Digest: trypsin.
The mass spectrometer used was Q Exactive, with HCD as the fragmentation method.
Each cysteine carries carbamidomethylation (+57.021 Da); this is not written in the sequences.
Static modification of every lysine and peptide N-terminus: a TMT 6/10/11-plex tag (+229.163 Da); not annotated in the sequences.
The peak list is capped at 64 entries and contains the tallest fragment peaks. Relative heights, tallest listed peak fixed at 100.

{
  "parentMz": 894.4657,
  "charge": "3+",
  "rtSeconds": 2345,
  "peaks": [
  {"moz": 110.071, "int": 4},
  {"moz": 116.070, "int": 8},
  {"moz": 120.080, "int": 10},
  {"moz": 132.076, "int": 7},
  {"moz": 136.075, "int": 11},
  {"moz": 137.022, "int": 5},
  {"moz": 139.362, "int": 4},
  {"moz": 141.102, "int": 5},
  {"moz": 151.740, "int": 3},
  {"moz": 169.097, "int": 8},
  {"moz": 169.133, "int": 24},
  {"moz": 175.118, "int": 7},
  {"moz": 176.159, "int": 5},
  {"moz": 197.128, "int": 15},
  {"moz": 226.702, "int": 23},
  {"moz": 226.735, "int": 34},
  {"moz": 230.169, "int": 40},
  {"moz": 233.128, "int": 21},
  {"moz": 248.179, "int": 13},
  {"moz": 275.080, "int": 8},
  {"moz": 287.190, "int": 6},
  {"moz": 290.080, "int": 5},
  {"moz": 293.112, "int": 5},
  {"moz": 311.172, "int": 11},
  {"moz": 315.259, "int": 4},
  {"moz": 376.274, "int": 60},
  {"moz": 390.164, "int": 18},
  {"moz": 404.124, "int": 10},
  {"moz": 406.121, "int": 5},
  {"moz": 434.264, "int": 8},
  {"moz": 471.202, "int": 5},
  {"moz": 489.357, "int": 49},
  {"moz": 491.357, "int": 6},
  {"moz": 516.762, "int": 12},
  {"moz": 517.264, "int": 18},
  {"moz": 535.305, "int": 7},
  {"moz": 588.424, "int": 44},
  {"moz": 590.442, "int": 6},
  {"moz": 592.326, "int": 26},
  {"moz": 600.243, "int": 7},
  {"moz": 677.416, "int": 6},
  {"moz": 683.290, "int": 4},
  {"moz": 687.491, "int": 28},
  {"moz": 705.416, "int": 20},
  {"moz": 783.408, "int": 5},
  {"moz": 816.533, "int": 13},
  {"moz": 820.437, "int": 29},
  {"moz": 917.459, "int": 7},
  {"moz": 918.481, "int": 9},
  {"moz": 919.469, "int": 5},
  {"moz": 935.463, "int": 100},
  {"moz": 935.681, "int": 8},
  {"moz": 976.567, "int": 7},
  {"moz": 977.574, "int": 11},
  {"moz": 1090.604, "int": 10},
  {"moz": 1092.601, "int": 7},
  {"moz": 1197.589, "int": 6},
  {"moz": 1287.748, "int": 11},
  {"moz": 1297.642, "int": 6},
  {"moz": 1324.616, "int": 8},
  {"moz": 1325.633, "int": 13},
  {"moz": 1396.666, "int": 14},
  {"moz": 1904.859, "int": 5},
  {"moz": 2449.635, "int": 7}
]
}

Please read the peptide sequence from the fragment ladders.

The precursor, m/z 894.4657 with charge state 3+, has neutral mass 2680.375 Da.

y ladder as read from the C-terminus, with water plus a proton (19.018) as the base:
y1 376.274: +357.256 = K(+229.16)
y2 489.357: +113.083 = L/I
y3 588.424: +99.067 = V
y4 687.491: +99.067 = V
y5 816.533: +129.042 = E
y6 976.567: +160.034 = C(+57.02)
y7 1090.604: +114.037 = N
From the last y ion to the intact peptide (MH+): 1590.78 = a gap of unknown composition

Reading the b ions from the N-terminus, with a proton (1.007) as the start:
b1 287.190: +286.183 = G with the terminal +229.16
b3 535.305: +248.115 = a gap that could be F + T
b4 592.326: +57.021 = G
b5 705.416: +113.090 = L/I
b6 820.437: +115.021 = D
b7 935.463: +115.026 = D
b 1324.616: +389.153 = a gap of unknown composition

Between the cleavages of b 1324.616 and y 1090.604, by the precursor mass: 267.17 = a gap of unknown composition

Together the steps give G[248.115]GLDD[389.153][267.17]NCEVVLK, with each open stretch written as its mass. Leu and Ile weigh the same, so both are written L.

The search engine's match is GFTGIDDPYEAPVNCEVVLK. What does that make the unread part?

FT accounts for the 248.115 gap (calc. 248.116).
PYE accounts for the 389.153 gap (calc. 389.159).
APV accounts for the 267.17 gap (calc. 267.158).
The peptide's calculated mass is 2680.382 Da.

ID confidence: 99%
Peak labels: 120.080 (imm F), 136.075 (imm Y), 141.102 (internal AP-CO), 169.097 (internal AP), 169.133 (internal PV-CO), 197.128 (internal PV), 230.169 (intact tag), 275.080 (internal NC), 287.190 (b(1)), 290.080 (internal CE), 293.112 (internal YE), 311.172 (internal PVN), 376.274 (y(1)), 390.164 (internal PYE), 404.124 (internal NCE), 471.202 (internal PVNC), 489.357 (y(2)), 535.305 (b(3)), 588.424 (y(3)), 592.326 (b(4)), 600.243 (internal PVNCE), 677.416 (a(5)), 687.491 (y(4)), 705.416 (b(5)), 816.533 (y(5)), 820.437 (b(6)), 917.459 (b(7)-H2O), 935.463 (b(7)), 976.567 (y(6)), 1090.604 (y(7)), 1324.616 (b(10)), 1325.633 (b(10) M+1)